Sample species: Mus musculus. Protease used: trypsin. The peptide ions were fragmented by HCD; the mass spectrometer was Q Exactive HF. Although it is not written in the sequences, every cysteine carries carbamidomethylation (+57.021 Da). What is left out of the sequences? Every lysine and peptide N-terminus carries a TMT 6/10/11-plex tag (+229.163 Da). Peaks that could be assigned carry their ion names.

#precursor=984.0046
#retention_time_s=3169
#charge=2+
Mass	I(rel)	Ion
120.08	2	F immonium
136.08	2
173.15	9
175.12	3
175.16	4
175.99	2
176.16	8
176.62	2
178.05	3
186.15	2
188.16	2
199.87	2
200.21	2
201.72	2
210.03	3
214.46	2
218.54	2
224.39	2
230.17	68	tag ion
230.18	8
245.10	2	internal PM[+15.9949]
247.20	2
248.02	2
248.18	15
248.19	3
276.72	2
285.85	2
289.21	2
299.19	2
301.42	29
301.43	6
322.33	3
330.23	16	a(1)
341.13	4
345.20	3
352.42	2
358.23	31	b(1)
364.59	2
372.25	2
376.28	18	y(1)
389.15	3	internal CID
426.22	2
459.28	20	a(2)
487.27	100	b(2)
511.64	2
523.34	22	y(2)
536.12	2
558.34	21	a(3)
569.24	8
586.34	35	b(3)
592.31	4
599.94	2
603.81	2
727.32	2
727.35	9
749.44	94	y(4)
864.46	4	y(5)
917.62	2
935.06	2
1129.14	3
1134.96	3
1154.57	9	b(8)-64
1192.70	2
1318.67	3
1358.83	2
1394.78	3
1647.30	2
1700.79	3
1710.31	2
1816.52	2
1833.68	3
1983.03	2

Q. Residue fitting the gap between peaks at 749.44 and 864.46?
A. Gap of 115.02 observed, consistent with residue mass 115.03 for aspartate (D).

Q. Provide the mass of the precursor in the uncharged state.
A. Applying (m/z − 1.00728) × 2 yields 1965.995 Da.

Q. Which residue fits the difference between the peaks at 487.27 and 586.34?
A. A residue mass of 99.07, that of valine (V), matches the observed gap of 99.07.

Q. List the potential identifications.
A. QEVPM[+15.9949]CIDPEFK, 99%